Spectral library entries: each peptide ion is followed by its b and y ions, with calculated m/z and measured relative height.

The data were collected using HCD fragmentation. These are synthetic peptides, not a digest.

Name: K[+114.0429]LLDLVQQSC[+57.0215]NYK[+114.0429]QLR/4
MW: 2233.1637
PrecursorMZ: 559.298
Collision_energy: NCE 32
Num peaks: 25
175.119 230 y1+
288.203 190 y2+
292.674 10 b4++
329.703 30 y4++
356.229 130 b2+
411.235 40 y5++
416.262 410 y3+
468.257 40 y6++
469.313 90 b3+
513.256 10 y11+++
548.272 80 y7++
584.340 350 b4+
591.788 150 y8++
655.817 50 y9++
658.399 300 y4+
697.424 999 b5+
719.846 50 y10++
769.381 30 y11++
796.493 170 b6+
821.463 250 y5+
924.551 20 b7+
935.506 250 y6+
1095.536 80 y7+
1182.568 170 y8+
1310.627 20 y9+

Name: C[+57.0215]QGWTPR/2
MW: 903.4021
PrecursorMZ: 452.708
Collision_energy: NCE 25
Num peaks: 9
175.119 30 y1+
272.172 210 y2+
289.096 260 b2+
346.118 100 b3+
373.219 260 y3+
532.197 30 b4+
559.299 120 y4+
616.320 999 y5+
744.379 80 y6+

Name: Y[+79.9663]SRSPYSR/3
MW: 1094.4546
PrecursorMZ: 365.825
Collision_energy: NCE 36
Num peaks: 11
175.119 589 y1+
244.089 20 b3++
261.637 120 y4++
262.151 999 y2+
383.204 200 y6++
425.214 909 y3+
426.720 330 y7++
487.170 579 b3+
522.267 460 y4+
574.202 609 b4+
609.299 190 y5+

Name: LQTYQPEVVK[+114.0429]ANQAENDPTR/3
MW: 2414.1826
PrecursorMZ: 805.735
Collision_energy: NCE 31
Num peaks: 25
175.119 90 y1+
242.150 769 b2+
276.167 20 y2+
343.198 340 b3+
373.219 999 y3+
488.246 210 y4+
506.261 70 b4+
602.289 220 y5+
634.320 90 b5+
679.326 140 y11++
728.861 90 y12++
731.332 340 y6+
778.395 70 y13++
802.369 579 y7+
860.415 30 b7+
891.442 879 y15++
930.428 290 y8+
1044.470 589 y9+
1058.552 40 b9+
1087.527 70 y18++
1115.508 909 y10+
1357.646 480 y11+
1456.714 250 y12+
1555.782 80 y13+
1781.878 120 y15+

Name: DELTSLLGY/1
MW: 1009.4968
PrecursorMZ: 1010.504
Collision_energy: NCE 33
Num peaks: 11
182.081 60 y1+
239.103 90 y2+
245.077 999 b2+
352.187 110 y3+
358.161 939 b3+
459.209 410 b4+
465.271 10 y4+
546.241 190 b5+
653.350 30 y6+
659.325 170 b6+
772.409 40 b7+

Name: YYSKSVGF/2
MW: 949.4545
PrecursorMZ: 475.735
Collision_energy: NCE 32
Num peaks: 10
166.086 407 y1+
223.108 383 y2+
322.176 35 y3+
327.134 116 b2+
409.208 81 y4+
537.303 244 y5+
624.335 999 y6+
629.293 46 b5+
728.361 35 b6+
787.398 349 y7+

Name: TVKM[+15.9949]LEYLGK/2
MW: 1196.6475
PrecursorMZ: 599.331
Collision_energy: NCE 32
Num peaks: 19
147.113 190 y1+
201.123 190 b2+
204.134 460 y2+
317.218 160 y3+
329.218 40 b3+
476.254 50 b4+
480.282 180 y4+
499.273 999 y8++
526.278 20 b9++
548.807 120 y9++
589.338 50 b5+
609.324 120 y5+
718.380 60 b6+
722.408 220 y6+
869.444 350 y7+
881.444 60 b7+
994.528 40 b8+
997.539 390 y8+
1051.549 20 b9+

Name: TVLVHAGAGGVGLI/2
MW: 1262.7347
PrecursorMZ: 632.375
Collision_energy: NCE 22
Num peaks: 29
132.102 200 y1+
201.123 280 b2+
245.186 220 y2+
302.207 270 y3+
314.207 100 b3+
401.276 50 y4+
413.276 40 b4+
432.240 30 b10++
458.297 30 y5+
481.775 110 b11++
510.285 999 b12++
515.319 70 y6+
532.317 170 y12++
550.335 50 b5+
566.827 829 b13++
586.356 20 y7+
621.372 40 b6+
643.377 20 y8+
678.393 30 b7+
714.414 30 y9+
749.430 100 b8+
806.452 60 b9+
851.473 80 y10+
863.473 110 b10+
950.542 70 y11+
962.542 440 b11+
1019.563 899 b12+
1063.626 220 y12+
1132.647 200 b13+

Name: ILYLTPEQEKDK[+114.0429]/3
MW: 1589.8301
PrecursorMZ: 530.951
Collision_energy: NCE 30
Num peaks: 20
227.175 480 b2+
261.156 70 y1+
376.183 50 y2+
390.239 190 b3+
445.714 10 y6++
494.241 999 y7++
503.323 20 b4+
504.278 100 y3+
544.765 609 y8++
601.307 20 y9++
604.370 40 b5+
633.320 130 y4+
682.838 90 y10++
739.380 40 y11++
761.379 130 y5+
890.421 100 y6+
987.474 629 y7+
1087.567 10 b9+
1088.522 170 y8+
1201.606 20 y9+

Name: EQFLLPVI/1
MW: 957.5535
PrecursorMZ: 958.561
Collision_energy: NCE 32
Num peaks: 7
231.170 66 y2+
258.108 637 b2+
328.223 406 y3+
405.177 999 b3+
441.307 121 y4+
518.261 285 b4+
631.345 44 b5+

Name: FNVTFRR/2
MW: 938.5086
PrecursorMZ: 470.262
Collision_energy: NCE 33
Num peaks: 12
175.119 839 y1+
262.119 999 b2+
290.172 90 y4++
331.220 40 y2+
339.706 160 y5++
361.187 80 b3+
396.727 410 y6++
478.288 80 y3+
579.336 310 y4+
678.405 200 y5+
765.404 150 b6+
792.448 110 y6+